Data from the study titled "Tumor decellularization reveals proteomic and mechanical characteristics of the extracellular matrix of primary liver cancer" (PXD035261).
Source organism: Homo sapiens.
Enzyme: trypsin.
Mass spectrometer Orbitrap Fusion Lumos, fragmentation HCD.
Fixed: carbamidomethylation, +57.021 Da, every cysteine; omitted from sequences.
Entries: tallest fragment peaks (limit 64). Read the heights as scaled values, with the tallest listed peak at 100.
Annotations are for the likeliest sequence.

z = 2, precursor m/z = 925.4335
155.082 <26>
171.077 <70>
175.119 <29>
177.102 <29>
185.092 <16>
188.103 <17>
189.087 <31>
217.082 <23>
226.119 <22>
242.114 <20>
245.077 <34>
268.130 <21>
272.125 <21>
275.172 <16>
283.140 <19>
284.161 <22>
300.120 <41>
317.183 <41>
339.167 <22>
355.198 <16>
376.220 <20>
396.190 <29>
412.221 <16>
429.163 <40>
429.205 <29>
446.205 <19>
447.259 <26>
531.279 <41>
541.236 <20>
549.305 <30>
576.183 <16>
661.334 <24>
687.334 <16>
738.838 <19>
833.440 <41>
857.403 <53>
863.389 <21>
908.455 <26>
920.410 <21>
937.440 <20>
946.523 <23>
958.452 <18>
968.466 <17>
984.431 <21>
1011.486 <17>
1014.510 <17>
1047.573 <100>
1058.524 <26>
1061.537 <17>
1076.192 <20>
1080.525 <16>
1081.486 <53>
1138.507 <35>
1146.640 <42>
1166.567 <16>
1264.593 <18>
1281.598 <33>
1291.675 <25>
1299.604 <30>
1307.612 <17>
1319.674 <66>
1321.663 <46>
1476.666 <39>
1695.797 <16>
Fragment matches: 217.082 a2 | 245.077 b2 | 275.172 y2 | 376.220 y3 | 447.259 y4 | 576.183 b5 | 833.440 y8 | 946.523 y9 | 1047.573 y10 | 1146.640 y11
Peptide candidates: {"DQ(deam)TDDQVTIDSALATQK": "near certain, 98%"}
Mods: deamidation on Q2; Formula: C75H124N20O34; Precursor error: -3.5 ppm; Cleavages seen: 9 of 16; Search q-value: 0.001; Protein: Isocitrate dehydrogenase [NADP], mitochondrial (IDH2, P48735); Protein positions: 90-106; Organism: Homo sapiens; Residues whose order the peaks leave open: D1-Q2, T3-D5, D10-L13, Q16-K17